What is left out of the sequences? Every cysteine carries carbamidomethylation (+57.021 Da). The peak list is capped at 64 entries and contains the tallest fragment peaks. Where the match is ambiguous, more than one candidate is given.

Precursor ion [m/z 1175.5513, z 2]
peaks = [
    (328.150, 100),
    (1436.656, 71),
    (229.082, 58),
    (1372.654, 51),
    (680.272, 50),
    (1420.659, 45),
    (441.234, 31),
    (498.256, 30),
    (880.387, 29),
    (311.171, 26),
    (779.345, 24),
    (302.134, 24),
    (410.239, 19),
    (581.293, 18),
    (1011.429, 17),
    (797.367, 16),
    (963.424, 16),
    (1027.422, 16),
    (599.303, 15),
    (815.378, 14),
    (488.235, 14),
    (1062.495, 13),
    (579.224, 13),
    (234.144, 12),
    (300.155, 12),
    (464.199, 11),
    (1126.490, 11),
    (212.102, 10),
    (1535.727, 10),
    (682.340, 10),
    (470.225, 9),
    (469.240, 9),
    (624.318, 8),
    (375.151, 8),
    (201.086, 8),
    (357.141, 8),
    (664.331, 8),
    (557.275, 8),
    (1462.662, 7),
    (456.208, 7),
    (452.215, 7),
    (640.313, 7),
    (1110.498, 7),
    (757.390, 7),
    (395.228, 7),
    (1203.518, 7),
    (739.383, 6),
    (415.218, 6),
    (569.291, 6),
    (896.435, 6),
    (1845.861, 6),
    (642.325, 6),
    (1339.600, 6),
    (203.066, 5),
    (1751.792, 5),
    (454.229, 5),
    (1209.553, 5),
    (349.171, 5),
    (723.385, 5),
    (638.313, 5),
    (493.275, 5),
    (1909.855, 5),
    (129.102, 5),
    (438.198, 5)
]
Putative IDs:
  (+26)-SDVLGTTDVPNVVM(ox)TVTDDDSK | fairly high, 85%
Order taken from the database: S1-D2, T7-D8, N11-V12, S21-K22
Peak labels: 328.150 = b3, 1436.656 = y13, 229.082 = b2, 1372.654 = y13-CH4SO, 680.272 = y6, 441.234 = b4, 498.256 = b5, 880.387 = y8, 311.171 = int VPN, 779.345 = y7, 410.239 = int VPNV, 581.293 = b6-H2O, 797.367 = b8-H2O, 963.424 = y9-CH4SO, 1027.422 = y9, 599.303 = b6, 815.378 = b8, 1062.495 = y10-CH4SO, 579.224 = y5, 234.144 = y2, 300.155 = a3, 464.199 = y4, 1126.490 = y10, 212.102 = int PN, 1535.727 = y14, 682.340 = b7-H2O, 375.151 = int GTTD, 201.086 = a2, 557.275 = int PNVVM(ox), 896.435 = b9-H2O, 1845.861 = y18-CH4SO, 1339.600 = y12, 203.066 = int DS, 1751.792 = y16, 349.171 = y3, 1909.855 = y18, 129.102 = y1-H2O

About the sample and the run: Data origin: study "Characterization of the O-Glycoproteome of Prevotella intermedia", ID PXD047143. Organism of origin: Prevotella intermedia ATCC 25611 = DSM 20706. Experimental condition: strain: ATCC 25611. Protease: trypsin. For these measurements the instrument was Orbitrap Fusion Lumos.